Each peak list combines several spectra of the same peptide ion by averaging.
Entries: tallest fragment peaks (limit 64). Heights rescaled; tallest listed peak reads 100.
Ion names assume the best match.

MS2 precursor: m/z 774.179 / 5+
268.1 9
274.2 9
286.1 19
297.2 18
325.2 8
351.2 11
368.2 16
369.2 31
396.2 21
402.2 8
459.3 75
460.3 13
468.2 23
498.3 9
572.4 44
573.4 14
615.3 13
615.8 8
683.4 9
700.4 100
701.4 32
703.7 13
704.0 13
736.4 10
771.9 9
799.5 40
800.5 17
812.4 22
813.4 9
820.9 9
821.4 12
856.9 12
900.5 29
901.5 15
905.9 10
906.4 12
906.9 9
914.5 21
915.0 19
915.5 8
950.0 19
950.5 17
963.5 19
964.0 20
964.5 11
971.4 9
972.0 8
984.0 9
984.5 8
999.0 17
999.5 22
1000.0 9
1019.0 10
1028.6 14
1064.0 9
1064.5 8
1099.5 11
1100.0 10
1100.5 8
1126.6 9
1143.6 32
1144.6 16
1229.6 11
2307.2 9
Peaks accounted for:
351.2  b_4-H3PO4
572.4  y_10++
812.4  y_8
813.4  y_8 isotope
1143.6  y_10
1144.6  y_10 isotope
Rank 1: PAIS(ph)NAILVHNKKGGPLADGIVIT(ph)PSH(ph)NPPEDGGIK
Probability correct: 0.50
Other candidates: PAISNAILVHNKKGGPLADGIVIT(ph)PS(ph)H(ph)NPPEDGGIK (0.05)

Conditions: Biological source: Escherichia coli. Fragmentation technique: HCD. Fragments were measured at unit resolution, so match them within 0.5 m/z.